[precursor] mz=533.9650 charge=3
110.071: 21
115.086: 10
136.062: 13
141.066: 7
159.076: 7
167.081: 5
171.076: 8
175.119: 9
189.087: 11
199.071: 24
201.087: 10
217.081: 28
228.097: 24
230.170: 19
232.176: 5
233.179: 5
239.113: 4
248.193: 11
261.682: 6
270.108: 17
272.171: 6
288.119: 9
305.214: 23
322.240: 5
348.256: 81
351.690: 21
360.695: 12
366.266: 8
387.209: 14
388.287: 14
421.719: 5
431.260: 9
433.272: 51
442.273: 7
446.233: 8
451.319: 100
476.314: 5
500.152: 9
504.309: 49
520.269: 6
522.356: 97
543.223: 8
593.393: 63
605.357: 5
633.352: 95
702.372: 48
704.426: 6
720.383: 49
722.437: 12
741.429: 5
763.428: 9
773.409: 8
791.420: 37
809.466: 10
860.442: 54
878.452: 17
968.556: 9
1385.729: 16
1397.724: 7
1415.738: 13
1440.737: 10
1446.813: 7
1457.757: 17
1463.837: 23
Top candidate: (tmtpro)-QAESASEAAK(tmtpro) (confidence 0.99)
Calculated mass: 1598.8761 Da
Mass error: -1.8 ppm
Cleavages seen: 9 of 9
Protein: B-cell receptor-associated protein (Bcap31, A0A0G2JXK2)
Position in protein: 173-182
Species: Rattus norvegicus
Order taken from the database: none
Assigned peaks:
141.066	int SA-H2O
159.076	int SA
189.087	int ES-CO
199.071	int ES-H2O
201.087	int AE
217.081	int ES
261.682	y2^2
270.108	int AES-H2O
288.119	int AES
305.214	cleaved tag
433.272	b1
451.319	y1
476.314	a2
504.309	b2
522.356	y2
593.393	y3
605.357	a3
633.352	b3
702.372	b4-H2O
704.426	y4-H2O
720.383	b4
722.437	y4
763.428	a5
773.409	b5-H2O
791.420	b5
809.466	y5
860.442	b6-H2O
878.452	b6

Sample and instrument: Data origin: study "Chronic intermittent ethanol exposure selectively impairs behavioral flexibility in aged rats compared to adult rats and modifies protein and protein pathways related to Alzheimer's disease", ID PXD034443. Species sampled: Rattus norvegicus. Experimental condition: material: hippocampus; time: aged (70 weeks old at start); extract: phosphopeptide enrichment; tmt mix: ethanol gavage and water gavage rats; fraction: 5. The digest was prepared with trypsin. Mass spectrometer used: Q Exactive HF.